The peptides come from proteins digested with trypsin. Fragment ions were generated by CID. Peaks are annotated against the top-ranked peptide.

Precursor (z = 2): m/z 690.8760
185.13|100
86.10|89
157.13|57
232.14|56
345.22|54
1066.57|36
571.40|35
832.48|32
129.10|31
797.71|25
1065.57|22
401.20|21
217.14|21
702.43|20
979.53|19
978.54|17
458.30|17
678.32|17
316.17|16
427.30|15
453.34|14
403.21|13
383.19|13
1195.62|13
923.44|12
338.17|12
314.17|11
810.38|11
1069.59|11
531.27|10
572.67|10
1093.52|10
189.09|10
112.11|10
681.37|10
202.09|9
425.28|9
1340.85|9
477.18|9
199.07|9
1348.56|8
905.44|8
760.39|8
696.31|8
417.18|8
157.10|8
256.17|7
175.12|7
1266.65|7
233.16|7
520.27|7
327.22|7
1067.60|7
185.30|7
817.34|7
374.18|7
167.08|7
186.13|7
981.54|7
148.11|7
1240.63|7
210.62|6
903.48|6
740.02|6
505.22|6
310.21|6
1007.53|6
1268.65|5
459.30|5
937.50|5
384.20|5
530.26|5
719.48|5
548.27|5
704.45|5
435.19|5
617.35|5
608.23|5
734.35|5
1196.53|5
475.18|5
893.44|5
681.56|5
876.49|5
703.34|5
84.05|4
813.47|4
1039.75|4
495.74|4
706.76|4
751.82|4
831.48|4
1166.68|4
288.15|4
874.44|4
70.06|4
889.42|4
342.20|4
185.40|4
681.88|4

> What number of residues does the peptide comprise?
Residue count: 12.

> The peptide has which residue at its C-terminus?
Arginine (R)

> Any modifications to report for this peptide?
No.

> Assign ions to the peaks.
86.10 [immonium L/I], 232.14 [y2], 345.22 [y3], 571.40 [y5], 1065.57 [y9], 702.43 [y6], 978.54 [y8], 458.30 [y4], 316.17 [b3], 923.44 [b8], 905.44 [b8-H2O], 175.12 [y1], 84.05 [immonium E-H2O], 813.47 [y7-H2O], 831.48 [y7]

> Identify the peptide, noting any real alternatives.
MALSFEMLILGR (confidence 0.90)